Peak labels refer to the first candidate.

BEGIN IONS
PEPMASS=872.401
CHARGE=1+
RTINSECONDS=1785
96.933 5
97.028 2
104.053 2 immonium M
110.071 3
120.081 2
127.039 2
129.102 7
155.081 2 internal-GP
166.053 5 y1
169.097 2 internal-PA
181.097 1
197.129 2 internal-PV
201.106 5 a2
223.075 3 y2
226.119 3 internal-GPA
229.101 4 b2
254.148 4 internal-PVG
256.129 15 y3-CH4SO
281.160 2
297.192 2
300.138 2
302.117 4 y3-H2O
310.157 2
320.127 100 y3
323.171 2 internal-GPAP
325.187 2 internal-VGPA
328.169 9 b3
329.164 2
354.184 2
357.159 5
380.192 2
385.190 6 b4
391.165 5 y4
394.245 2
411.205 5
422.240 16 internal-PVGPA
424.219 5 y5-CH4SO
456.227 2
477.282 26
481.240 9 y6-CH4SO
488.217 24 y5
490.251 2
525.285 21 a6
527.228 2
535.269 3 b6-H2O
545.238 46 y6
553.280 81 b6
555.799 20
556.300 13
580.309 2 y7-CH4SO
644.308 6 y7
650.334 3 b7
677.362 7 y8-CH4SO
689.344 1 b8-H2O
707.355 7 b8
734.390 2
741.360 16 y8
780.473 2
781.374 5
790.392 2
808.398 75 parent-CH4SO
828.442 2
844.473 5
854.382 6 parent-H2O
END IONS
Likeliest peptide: MPVGPAPGM(+15.99)
ID confidence: very high
Mods: oxidation on M9 | Formula: C37H61N9O11S2 | Monoisotopic mass: 871.3932 Da | Bond coverage: 8 of 8 | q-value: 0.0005 | Protein: U1 small nuclear ribonucleoprotein C (SNRPC, P09234) | Organism: Homo sapiens

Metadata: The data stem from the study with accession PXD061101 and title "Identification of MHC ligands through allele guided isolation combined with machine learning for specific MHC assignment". The sample is from Homo sapiens. The study tests how the acetonitrile concentration used to elute MHC class I ligands from C18 cartridges changes which ligands are recovered, including modified peptides and allele-specific ligands. Immunoprecipitated MHC eluates from one cell line lysate were split and eluted with 5%, 20%, 35%, 50% acetonitrile or a sequential mix. The data also support a new MHC class I ligand prediction algorithm. Conditions of this sample: strain: LP-1; material: cell line MHC class I immunopeptides; extract: 35% acetonitrile C18 elution. The analysis was done without digesting the sample with a protease. Spectra were acquired by HCD fragmentation; the instrument was Q Exactive.